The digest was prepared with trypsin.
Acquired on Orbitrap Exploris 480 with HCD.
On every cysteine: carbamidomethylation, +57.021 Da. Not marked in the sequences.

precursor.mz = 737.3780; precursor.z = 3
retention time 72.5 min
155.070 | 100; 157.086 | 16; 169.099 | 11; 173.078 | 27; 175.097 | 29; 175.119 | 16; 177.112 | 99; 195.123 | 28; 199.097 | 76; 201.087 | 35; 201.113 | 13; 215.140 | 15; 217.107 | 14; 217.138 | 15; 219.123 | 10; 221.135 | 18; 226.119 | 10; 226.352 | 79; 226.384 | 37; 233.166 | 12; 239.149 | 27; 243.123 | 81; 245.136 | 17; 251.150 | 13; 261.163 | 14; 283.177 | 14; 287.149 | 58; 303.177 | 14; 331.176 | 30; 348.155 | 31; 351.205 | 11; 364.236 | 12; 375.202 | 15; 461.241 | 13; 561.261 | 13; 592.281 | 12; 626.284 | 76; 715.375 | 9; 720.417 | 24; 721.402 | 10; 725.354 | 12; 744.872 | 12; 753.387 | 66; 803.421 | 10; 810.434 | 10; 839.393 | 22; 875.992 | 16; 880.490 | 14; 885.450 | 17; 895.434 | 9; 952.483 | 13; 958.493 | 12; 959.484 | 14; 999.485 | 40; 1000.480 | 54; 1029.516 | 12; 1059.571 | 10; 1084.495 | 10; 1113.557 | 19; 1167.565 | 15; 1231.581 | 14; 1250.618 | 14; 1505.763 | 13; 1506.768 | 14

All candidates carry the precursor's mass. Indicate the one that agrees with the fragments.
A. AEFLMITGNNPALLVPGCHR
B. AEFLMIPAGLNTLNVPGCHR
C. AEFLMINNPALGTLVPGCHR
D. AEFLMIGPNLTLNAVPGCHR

The peptide is AEFLMIPAGLNTLNVPGCHR (B). Looking at matched b and y ions, we get 9 for A, 12 for B, 9 for C and 9 for D.

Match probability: 99%
Peak assignments:
* 626.284 = y5
* 753.387 = y14++
* 201.087 = b2
* 348.155 = b3
* 839.393 = y7
* 175.119 = y1
* 1167.565 = y10
* 1506.768 = y14 isotope
* 1505.763 = y14
* 952.483 = y8
* 461.241 = b4
* 725.354 = y6
* 744.872 = y14-NH3++
* 592.281 = b5
* 226.119 = int(PAG)